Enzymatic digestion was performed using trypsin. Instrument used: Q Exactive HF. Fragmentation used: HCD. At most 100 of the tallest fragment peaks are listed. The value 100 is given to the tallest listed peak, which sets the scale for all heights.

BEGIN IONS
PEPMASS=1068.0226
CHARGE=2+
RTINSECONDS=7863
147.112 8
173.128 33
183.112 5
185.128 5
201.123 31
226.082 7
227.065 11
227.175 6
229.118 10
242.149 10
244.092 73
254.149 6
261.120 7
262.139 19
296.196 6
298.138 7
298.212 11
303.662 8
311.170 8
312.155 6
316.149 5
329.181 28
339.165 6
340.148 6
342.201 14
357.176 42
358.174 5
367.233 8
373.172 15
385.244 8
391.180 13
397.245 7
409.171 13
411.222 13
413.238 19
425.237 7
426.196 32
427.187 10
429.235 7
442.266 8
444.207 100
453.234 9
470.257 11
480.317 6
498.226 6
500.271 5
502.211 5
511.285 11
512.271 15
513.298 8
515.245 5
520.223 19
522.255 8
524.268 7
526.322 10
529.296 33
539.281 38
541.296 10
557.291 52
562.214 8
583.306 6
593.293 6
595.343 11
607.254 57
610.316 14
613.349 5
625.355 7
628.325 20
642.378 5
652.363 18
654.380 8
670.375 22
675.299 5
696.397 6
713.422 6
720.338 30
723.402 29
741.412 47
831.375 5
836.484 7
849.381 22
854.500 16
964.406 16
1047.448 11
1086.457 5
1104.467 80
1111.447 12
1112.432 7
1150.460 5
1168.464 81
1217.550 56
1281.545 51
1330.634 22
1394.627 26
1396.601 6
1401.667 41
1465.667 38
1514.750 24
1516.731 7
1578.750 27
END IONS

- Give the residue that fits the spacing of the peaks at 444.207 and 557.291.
  Observed 113.084, residue mass 113.084, matched to leucine or isoleucine (L/I).

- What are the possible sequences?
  {"SLQDIIAILGM(+15.99)DELSEEDK": 0.99}

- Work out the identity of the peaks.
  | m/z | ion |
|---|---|
| 147.112 | y1 |
| 173.128 | a2 |
| 183.112 | b2-H2O |
| 185.128 | internal IA |
| 201.123 | b2 |
| 227.175 | internal II |
| 229.118 | internal DI |
| 242.149 | internal LQ |
| 244.092 | internal QD |
| 262.139 | y2 |
| 298.212 | internal IIA |
| 311.170 | b3-H2O |
| 312.155 | b3-NH3 |
| 329.181 | b3 |
| 342.201 | internal DII |
| 357.176 | internal LQD |
| 373.172 | y3-H2O |
| 391.180 | y3 |
| 413.238 | internal DIIA |
| 426.196 | b4-H2O |
| 444.207 | b4 |
| 470.257 | internal LQDI |
| 502.211 | y4-H2O |
| 520.223 | y4 |
| 529.296 | a5 |
| 539.281 | b5-H2O |
| 557.291 | b5 |
| 607.254 | y5 |
| 642.378 | a6 |
| 652.363 | b6-H2O |
| 670.375 | b6 |
| 713.422 | a7 |
| 720.338 | y6 |
| 723.402 | b7-H2O |
| 741.412 | b7 |
| 831.375 | y7-H2O |
| 836.484 | b8-H2O |
| 849.381 | y7 |
| 854.500 | b8 |
| 964.406 | y8 |
| 1047.448 | y9-CH4SO |
| 1104.467 | y10-CH4SO |
| 1111.447 | y9 |
| 1150.460 | y10-H2O |
| 1168.464 | y10 |
| 1217.550 | y11-CH4SO |
| 1281.545 | y11 |
| 1330.634 | y12-CH4SO |
| 1394.627 | y12 |
| 1401.667 | y13-CH4SO |
| 1465.667 | y13 |
| 1514.750 | y14-CH4SO |
| 1578.750 | y14 |

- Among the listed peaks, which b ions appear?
  b2, b3, b4, b5, b6, b7 and b8.